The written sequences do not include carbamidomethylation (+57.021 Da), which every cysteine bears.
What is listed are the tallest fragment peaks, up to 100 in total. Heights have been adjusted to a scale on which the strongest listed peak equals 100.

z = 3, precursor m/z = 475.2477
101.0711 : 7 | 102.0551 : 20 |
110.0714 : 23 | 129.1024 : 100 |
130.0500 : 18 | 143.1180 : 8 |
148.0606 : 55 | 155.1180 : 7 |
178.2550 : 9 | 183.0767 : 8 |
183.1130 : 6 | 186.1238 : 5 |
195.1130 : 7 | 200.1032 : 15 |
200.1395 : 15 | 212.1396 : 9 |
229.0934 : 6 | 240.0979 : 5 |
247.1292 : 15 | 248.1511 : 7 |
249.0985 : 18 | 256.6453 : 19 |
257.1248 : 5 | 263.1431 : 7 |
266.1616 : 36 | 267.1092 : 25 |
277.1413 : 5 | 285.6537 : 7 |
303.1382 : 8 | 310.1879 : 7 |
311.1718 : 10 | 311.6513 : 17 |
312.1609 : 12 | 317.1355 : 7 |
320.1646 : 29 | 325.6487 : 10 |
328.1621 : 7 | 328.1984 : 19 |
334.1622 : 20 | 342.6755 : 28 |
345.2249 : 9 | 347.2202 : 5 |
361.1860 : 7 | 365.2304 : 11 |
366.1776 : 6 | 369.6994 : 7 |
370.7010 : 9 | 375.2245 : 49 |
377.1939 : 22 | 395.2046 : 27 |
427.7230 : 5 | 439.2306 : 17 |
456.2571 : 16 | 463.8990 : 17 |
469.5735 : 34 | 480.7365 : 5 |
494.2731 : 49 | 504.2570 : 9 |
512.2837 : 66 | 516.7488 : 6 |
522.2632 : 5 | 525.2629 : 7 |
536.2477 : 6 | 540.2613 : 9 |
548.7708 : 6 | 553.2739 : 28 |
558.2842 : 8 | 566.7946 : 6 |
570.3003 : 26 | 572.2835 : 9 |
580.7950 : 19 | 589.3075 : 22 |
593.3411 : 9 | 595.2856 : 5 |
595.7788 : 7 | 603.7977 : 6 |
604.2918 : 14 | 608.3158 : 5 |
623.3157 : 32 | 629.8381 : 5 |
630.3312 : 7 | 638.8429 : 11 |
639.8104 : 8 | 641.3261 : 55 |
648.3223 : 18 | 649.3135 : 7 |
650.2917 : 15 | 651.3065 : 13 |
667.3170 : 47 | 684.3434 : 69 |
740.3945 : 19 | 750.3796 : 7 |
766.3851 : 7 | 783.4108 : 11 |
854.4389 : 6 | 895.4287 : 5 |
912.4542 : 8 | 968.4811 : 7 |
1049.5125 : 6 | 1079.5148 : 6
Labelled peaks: 148.0606 y1; 247.1292 y2; 375.2245 y3; 512.2837 y4; 256.6453 y4^2+; 641.3261 y5; 740.3945 y6; 370.7010 y6^2+; 854.4389 y7; 427.7230 y7^2+; 968.4811 y8; 548.7708 y9^2+; 648.3223 y11^2+; 200.1395 b2; 328.1984 b3; 456.2571 b4; 570.3003 b5; 285.6537 b5^2+; 684.3434 b6; 342.6755 b6^2+; 783.4108 b7; 912.4542 b8; 1049.5125 b9; 525.2629 b9^2+; 589.3075 b10^2+; 638.8429 b11^2+; 130.0500 y1-18; 494.2731 y4-18; 623.3157 y5-18; 312.1609 y5-18^2+; 1079.5148 y9-17; 540.2613 y9-17^2+; 603.7977 y10-18^2+; 604.2918 y10-17^2+; 639.8104 y11-17^2+; 183.1130 b2-17; 310.1879 b3-18; 311.1718 b3-17; 439.2306 b4-17; 553.2739 b5-17; 277.1413 b5-17^2+; 667.3170 b6-17; 334.1622 b6-17^2+; 766.3851 b7-17; 895.4287 b8-17; 516.7488 b9-17^2+; 580.7950 b10-17^2+; 629.8381 b11-18^2+; 630.3312 b11-17^2+; 469.5735 p-17^3+; 200.1032 internal AQ; 229.0934 internal NN; 249.0985 internal EH-18; 257.1248 internal QQ; 266.1616 internal HK; 267.1092 internal EH; 328.1621 internal AQQ; 365.2304 internal HKV; 366.1776 internal VEH; 377.1939 internal EHK-18; 395.2046 internal EHK; 101.0711 imm(Q); 102.0551 imm(E); 110.0714 imm(H)
Call: KAQQNNVEHKVE (99%)
Modifications: none
Molecular formula: C59H98N20O21
Theoretical neutral mass: 1422.7215 Da
Precursor mass error: -0.2 ppm
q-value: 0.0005
Organism: Homo sapiens
Cleavage: one end was not made by the enzyme

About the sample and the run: Origin (species): Homo sapiens. Recorded for this sample: material: cell lysate affinity pull-down; extract: anti-HA pull-down. Proteolytic enzyme: Glu-C. The fragmentation method was HCD, and the measurements were made on Orbitrap Fusion Lumos.